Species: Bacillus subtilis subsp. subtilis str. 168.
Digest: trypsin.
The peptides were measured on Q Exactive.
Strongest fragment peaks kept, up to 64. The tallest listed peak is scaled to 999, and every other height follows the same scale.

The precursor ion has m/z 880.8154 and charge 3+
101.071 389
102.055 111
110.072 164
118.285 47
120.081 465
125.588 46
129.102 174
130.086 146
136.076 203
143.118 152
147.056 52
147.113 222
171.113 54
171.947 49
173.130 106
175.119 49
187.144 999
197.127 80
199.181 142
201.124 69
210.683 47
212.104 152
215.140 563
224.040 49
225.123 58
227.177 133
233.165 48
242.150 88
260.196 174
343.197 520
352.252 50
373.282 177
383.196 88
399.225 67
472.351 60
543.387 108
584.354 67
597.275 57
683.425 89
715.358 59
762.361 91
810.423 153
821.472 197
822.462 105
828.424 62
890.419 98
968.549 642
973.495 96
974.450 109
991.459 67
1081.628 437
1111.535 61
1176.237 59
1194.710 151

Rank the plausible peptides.
TIQPMGSLFEQTLLLFYDAVILK (secure, 99%)

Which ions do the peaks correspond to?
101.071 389 immonium Q
102.055 111 immonium E
110.072 164 none
118.285 47 none
120.081 465 immonium F
125.588 46 none
129.102 174 y1-18
130.086 146 y1-17
136.076 203 immonium Y
143.118 152 int. AV-28
147.056 52 none
147.113 222 y1
171.113 54 int. AV
171.947 49 none
173.130 106 int. SL-28
175.119 49 none
187.144 999 y3(2+)
197.127 80 b2-18
199.181 142 int. LL-28
201.124 69 int. SL
210.683 47 none
212.104 152 none
215.140 563 b2
224.040 49 none
225.123 58 none
227.177 133 int. LL
233.165 48 none
242.150 88 int. IQ
260.196 174 y2
343.197 520 b3
352.252 50 none
373.282 177 y3
383.196 88 none
399.225 67 int. DAVI
472.351 60 y4
543.387 108 y5
584.354 67 none
597.275 57 none
683.425 89 none
715.358 59 b7
762.361 91 none
810.423 153 b8-18
821.472 197 y7
822.462 105 none
828.424 62 b8
890.419 98 none
968.549 642 y8
973.495 96 none
974.450 109 none
991.459 67 none
1081.628 437 y9
1111.535 61 none
1176.237 59 none
1194.710 151 y10

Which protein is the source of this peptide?
3-hexulose-6-phosphate isomerase (hxlB, P42404), residues 143 to 165.

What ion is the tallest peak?
The annotation at m/z 187.144 is y3(2+), which stands for the last 3 residues (ILK), charge 2+.

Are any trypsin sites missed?
No missed cleavages.

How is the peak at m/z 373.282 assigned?
The signal at m/z 373.282 corresponds to y3, namely the last 3 residues (ILK), charge 1+.